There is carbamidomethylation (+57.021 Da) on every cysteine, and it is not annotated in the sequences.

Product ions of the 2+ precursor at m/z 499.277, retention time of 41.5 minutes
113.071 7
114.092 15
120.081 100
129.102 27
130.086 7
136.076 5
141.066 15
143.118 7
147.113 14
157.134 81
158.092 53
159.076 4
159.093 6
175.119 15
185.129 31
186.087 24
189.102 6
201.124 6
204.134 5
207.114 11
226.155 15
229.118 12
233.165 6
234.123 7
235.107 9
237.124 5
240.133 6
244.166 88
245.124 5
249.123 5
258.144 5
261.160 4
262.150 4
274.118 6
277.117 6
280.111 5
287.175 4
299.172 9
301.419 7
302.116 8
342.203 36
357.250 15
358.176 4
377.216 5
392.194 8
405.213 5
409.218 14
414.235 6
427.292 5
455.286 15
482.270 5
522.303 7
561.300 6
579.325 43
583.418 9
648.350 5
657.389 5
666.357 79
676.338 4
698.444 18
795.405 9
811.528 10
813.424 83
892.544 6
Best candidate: ALFSGLFSR [confident]
Intensity explained: 54%; Bonds covered: 7 of 8; Residues whose order the peaks leave open: A1-L2
Matched peaks:
ion	m/z
y1	175.119
y2	262.150
y3	409.218
y4	522.303
y5	579.325
y6	666.357
y7	813.424
b2	185.129
y1-NH3	158.092
y2-NH3	245.124
y3-NH3	392.194
y6-H2O	648.350
a2	157.134
int. FS-CO	207.114
int. LF-CO	233.165
int. FS	235.107
int. SGL-H2O	240.133
int. SGL	258.144
int. LF	261.160
int. LFSG	405.213
immonium F	120.081

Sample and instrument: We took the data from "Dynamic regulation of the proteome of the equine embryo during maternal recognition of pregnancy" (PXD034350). Sample organism: Equus caballus. The study examines how the proteome and transcriptome of the equine embryo change during maternal recognition of pregnancy. Embryos were collected by uterine flushing from mares on days 10 to 13 after ovulation, and proteins were compared mainly between small (≤5 mm) and large (≥7 mm) embryos. Experimental condition: material: embryo (conceptus). Proteolytic enzyme: trypsin. Run on Q Exactive HF, fragmented with HCD.